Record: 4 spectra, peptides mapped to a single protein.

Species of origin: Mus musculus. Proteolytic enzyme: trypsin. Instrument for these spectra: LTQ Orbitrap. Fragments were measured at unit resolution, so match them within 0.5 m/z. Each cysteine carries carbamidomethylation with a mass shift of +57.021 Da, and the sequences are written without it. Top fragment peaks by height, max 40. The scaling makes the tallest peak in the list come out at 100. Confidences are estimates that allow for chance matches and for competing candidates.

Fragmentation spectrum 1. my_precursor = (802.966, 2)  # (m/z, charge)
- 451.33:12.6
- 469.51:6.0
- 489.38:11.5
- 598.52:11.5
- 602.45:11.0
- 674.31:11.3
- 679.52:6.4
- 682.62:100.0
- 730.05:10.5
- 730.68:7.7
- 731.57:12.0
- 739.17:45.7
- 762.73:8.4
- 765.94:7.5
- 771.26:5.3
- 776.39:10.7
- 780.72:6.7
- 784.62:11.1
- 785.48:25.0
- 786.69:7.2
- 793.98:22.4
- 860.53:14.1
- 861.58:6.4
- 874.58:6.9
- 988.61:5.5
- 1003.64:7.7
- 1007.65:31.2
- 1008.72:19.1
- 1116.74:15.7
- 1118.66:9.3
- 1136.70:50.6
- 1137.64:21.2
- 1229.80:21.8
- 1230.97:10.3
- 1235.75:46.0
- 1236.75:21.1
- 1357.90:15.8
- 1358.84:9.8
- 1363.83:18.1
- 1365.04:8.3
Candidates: {"KIKVEFEELLQTK": "99%"}
Peaks accounted for:
451.33: b4-18
469.51: b4
489.38: y4
598.52: b5
602.45: y5
679.52: b11^2
682.62: y11^2
730.05: b12^2 or y12-18^2
731.57: y6
739.17: y12^2
793.98: p-18^2
860.53: y7
861.58: y7 M+1
874.58: b7
1003.64: b8
1007.65: y8
1008.72: y8 M+1
1116.74: b9
1118.66: y9-18
1136.70: y9
1137.64: y9 M+1
1229.80: b10
1230.97: b10 M+1
1235.75: y10
1236.75: y10 M+1
1357.90: b11
1358.84: b11 M+1
1363.83: y11

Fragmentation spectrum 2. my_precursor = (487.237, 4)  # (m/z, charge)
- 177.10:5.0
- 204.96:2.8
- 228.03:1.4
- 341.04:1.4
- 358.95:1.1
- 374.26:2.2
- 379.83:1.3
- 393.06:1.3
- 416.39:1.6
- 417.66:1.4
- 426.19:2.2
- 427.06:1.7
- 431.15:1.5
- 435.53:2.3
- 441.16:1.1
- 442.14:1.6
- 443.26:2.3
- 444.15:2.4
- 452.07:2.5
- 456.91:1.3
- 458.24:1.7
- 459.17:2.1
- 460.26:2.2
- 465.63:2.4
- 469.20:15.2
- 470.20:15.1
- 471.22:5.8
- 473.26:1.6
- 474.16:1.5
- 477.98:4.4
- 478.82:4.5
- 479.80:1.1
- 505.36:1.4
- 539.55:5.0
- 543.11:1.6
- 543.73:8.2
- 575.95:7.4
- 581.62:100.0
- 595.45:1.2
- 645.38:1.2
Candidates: {"GFNDKFCFGDITIHFK": "99%"}
Peaks accounted for:
177.10: a2
204.96: b2
539.55: y9^2
543.73: y13^3
581.62: y14^3

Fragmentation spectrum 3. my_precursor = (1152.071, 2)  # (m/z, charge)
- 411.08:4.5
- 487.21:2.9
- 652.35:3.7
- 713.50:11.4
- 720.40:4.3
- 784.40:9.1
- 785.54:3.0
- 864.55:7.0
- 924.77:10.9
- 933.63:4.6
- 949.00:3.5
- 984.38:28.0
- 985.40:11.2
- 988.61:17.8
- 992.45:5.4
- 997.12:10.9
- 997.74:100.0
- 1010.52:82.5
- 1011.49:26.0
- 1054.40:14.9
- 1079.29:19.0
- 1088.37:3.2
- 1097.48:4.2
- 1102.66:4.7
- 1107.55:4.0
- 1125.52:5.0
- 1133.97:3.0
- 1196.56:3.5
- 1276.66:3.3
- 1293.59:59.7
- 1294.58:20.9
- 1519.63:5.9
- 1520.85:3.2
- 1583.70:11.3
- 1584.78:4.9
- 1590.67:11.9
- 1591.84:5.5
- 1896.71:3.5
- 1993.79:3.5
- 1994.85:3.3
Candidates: {"VPLPPTDTSAQADPEAPEKPDK": "99%"}
Peaks accounted for:
487.21: y4
713.50: y6
720.40: b7
784.40: y7
785.54: y7 M+1
949.00: y18^2
988.61: y19-18^2
992.45: y9-18
997.74: y19^2
1010.52: y9
1011.49: y9 M+1
1054.40: y20^2
1079.29: b21^2
1102.66: y21^2
1125.52: y10
1196.56: y11
1276.66: b13-17
1293.59: b13
1294.58: b13 M+1
1519.63: b15
1583.70: y15
1584.78: y15 M+1
1590.67: b16
1591.84: b16 M+1
1896.71: y18
1993.79: y19
1994.85: y19 M+1

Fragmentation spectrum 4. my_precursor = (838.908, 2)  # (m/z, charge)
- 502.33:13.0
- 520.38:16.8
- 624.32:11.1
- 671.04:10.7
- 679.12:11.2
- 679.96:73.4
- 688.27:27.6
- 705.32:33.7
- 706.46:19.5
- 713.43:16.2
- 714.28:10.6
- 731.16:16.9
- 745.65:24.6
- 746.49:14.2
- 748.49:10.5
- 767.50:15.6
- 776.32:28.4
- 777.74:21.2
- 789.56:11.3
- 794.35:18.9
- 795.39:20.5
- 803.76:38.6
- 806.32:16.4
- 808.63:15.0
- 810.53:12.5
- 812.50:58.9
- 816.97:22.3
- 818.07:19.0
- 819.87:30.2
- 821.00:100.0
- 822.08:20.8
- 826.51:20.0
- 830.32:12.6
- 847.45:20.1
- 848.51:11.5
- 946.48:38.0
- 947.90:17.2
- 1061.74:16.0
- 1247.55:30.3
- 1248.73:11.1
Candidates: {"SVDQGEDVAAGKQSSAK": "99%"}
Peaks accounted for:
624.32: y13^2
688.27: y7-17 or y14^2
705.32: y7
706.46: y7 M+1
731.16: b7
776.32: y8
795.39: y16^2
847.45: y9
848.51: y9 M+1
946.48: y10
1247.55: y13
1248.73: y13 M+1

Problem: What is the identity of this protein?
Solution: PDZ domain-containing protein 8 (Pdzd8, B9EJ80).

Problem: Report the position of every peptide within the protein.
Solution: KIKVEFEELLQTK (121-133), VPLPPTDTSAQADPEAPEKPDK (592-613), SVDQGEDVAAGKQSSAK (631-647), GFNDKFCFGDITIHFK (772-787).

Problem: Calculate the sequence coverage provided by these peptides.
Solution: 68 of 1147 residues; coverage 6%.